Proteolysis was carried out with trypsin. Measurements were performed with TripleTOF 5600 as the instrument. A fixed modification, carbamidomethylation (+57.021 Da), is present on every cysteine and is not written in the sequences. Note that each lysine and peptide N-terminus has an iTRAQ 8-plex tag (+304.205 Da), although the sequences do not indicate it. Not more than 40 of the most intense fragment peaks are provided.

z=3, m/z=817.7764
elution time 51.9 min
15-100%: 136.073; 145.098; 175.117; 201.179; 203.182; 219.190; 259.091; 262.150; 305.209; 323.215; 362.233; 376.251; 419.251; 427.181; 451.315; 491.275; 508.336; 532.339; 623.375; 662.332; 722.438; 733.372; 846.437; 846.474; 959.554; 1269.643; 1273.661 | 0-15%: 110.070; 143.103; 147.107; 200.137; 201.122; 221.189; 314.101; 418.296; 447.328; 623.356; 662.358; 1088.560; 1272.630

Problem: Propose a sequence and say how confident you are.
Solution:
1. ADGNALIEDSIVNIVDGK - 99%

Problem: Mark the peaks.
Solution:
733.372 → b5
846.474 → b6
508.336 → y2
959.554 → b7
662.332 → b4
451.315 → y1
722.438 → y4
491.275 → b2
376.251 → b1
623.375 → y3
1272.630 → b10-H2O
201.122 → internal SI

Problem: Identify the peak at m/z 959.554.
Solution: The peak at m/z 959.554 is assigned to b7, which represents the first 7 residues (ADGNALI), charge 1+.

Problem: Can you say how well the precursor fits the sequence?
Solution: Compared with the calculated m/z (817.7899), the error amounts to -16.5 ppm.